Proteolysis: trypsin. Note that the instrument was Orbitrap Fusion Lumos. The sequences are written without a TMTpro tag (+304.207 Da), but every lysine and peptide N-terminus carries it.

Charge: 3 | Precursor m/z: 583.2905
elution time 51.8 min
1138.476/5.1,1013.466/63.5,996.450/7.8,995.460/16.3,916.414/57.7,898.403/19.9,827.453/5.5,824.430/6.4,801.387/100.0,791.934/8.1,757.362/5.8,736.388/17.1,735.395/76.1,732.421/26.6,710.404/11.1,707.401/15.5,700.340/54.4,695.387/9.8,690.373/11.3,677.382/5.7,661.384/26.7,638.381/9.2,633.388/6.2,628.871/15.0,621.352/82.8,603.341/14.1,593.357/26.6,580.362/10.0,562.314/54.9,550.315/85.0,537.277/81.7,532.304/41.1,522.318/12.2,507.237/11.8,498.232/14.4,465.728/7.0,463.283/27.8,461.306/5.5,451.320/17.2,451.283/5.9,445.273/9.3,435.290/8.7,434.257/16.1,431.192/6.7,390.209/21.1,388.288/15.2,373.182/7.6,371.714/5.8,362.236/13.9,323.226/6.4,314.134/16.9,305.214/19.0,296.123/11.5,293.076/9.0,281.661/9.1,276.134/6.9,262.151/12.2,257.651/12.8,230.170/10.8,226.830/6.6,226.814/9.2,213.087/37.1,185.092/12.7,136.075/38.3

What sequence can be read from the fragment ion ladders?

The precursor ion at m/z 583.2905 carries charge 3+, so its neutral mass is 1746.850 Da.

Reading the y ions from the C-terminus, with water plus a proton (19.018) as the start:
y2 262.151: +243.133 = perhaps R + S (order unknown)
y3 390.209: +128.058 = Q
y4 537.277: +147.068 = F
y5 700.340: +163.063 = Y
y6 801.387: +101.047 = T
y7 916.414: +115.027 = D
y8 1013.466: +97.052 = P
How far from the last y ion to MH+? 734.39 = unidentified residues

b ladder as read from the N-terminus, with a proton (1.007) as the base:
b1 362.236: +361.229 = G with the terminal +304.21
b2 463.283: +101.047 = T
b3 550.315: +87.032 = S
b4 621.352: +71.037 = A
b5 735.395: +114.043 = N

Putting the steps together: GTSANPDTYFQ(243.133 Da). This is not a full sequence.

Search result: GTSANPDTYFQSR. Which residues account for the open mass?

SR accounts for the 243.133 gap (calc. 243.133).
Calculated mass 1746.850 Da; observed 1746.850 Da.

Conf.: 99%
Fragment assignments:
  262.151 y2 +SR
  390.209 y3 +Q
  537.277 y4 +F
  700.340 y5 +Y
  801.387 y6 +T
  916.414 y7 +D
  1013.466 y8 +P
  507.237 y8 2+
  362.236 b1 +G
  463.283 b2 +T
  550.315 b3 +S
  621.352 b4 +A
  735.395 b5 +N
  373.182 y3-NH3
  898.403 y7-H2O
  995.460 y8-H2O
  498.232 y8-H2O 2+
  445.273 b2-H2O
  532.304 b3-H2O
  603.341 b4-H2O
  435.290 a2
  522.318 a3
  593.357 a4
  707.401 a5
  185.092 int PD-CO
  213.087 int PD
  276.134 int FQ
  296.123 int PDT-H2O
  314.134 int PDT
  136.075 immonium Y
  305.214 whole tag